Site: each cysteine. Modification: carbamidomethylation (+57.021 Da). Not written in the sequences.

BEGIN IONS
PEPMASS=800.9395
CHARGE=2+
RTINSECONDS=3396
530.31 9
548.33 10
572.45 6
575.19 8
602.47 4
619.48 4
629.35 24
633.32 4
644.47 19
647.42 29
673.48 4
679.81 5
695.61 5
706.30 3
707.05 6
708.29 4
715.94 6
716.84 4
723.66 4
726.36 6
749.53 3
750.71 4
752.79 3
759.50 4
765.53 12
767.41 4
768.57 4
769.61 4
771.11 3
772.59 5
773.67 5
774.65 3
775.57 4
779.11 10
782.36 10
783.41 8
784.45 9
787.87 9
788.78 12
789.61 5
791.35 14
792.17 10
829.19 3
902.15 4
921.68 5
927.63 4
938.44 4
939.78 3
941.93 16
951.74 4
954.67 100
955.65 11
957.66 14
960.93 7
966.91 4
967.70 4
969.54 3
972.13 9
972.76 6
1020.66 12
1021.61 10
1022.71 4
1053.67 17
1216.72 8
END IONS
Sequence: AVTLYVPNVPEGSVR
Confidence in the match: fairly high, 90%
Mods: none
Chemical formula: C72H117N19O22
Calculated monoisotopic mass: 1599.8621 Da
Mass error: +1.5 ppm
Bond coverage: 6 of 14
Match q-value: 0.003
From protein: Rab GTPase-activating protein 1-like (Rabgap1l, A6H6A9)
Specificity: one end was not made by the enzyme
Order not fixed by the main ion series: T3-L4, P7-V9, P10-R15
Identified fragments: 530.31 = y5-NH3 or b5-H2O; 548.33 = b5; 619.48 = a6; 644.47 = y6; 647.42 = b6; 715.94 = y13^2+; 765.53 = y14^2+; 954.67 = y9; 955.65 = y9 M+1; 957.66 = b9; 1053.67 = y10; 1216.72 = y11

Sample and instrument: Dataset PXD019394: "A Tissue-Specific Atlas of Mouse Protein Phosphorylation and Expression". In terms of species, the sample is from Mus musculus. Proteolysis: trypsin. Instrument and fragmentation method: LTQ Orbitrap, CID. Fragment masses are of low resolution, good to about 0.5 m/z.